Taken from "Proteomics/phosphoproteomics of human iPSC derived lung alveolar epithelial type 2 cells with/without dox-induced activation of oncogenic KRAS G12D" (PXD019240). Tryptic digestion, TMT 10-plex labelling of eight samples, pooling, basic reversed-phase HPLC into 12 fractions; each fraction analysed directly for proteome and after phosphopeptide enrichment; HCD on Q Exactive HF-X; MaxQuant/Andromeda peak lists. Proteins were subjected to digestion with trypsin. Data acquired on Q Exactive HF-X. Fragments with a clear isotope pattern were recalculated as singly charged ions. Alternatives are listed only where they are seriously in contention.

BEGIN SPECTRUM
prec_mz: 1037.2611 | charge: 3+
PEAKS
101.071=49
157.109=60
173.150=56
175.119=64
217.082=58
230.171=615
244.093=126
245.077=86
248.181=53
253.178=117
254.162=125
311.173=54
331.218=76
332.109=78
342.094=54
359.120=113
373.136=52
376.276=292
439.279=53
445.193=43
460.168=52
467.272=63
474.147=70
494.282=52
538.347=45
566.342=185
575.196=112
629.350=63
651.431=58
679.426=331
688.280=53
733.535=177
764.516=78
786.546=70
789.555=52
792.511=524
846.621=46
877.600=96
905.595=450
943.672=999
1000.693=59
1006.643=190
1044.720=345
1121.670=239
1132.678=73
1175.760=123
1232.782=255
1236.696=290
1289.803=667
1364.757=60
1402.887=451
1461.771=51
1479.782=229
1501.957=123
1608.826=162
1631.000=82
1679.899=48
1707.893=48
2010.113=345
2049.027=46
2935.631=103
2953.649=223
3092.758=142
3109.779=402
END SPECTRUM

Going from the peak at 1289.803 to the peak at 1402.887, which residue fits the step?
Delta = 113.084; match: leucine or isoleucine (L/I) (residue mass 113.084).

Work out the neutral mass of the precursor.
Taking the proton mass 1.00728 off the m/z and then multiplying by 3 gives 3108.761 Da.

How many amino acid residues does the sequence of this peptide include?
Peptide length = 24 residues.

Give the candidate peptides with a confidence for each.
RPNVVLLLTDDQDEVLGGMTPLK(tmt)K(tmt)
Match confidence: 99%
Not ruled out: none

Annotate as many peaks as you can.
y1 at 376.276; y2 at 733.535; y3 at 846.621; y4 at 943.672; y5 at 1044.720; y6 at 1175.760; y7 at 1232.782; y8 at 1289.803; y9 at 1402.887; y10 at 1501.957; y11 at 1631.000; y23 at 2953.649; b2 at 254.162; b4 at 467.272; b5 at 566.342; b6 at 679.426; b7 at 792.511; b8 at 905.595; b9 at 1006.643; b10 at 1121.670; b11 at 1236.696; b12 at 1364.757; b13 at 1479.782; b14 at 1608.826; b15 at 1707.893; b13-H2O at 1461.771; b19-NH3 at 2049.027; a4 at 439.279; a5 at 538.347; a6 at 651.431; a7 at 764.516; a8 at 877.600; a15 at 1679.899; precursor at 3109.779; int(TD) at 217.082; int(DQ) at 244.093; int(DE) at 245.077; int(PNV) at 311.173; int(TDD) at 332.109; int(DDQ) at 359.120; int(QDE) at 373.136; int(LTDD) at 445.193; int(TDDQ) at 460.168; int(DDQD) at 474.147; imm. Q at 101.071; cleaved tag at 230.171

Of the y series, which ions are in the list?
y1, y2, y3, y4, y5, y6, y7, y8, y9, y10, y11 and y23.

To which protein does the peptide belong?
N-acetylglucosamine-6-sulfatase (GNS, P15586), residues 46 to 69.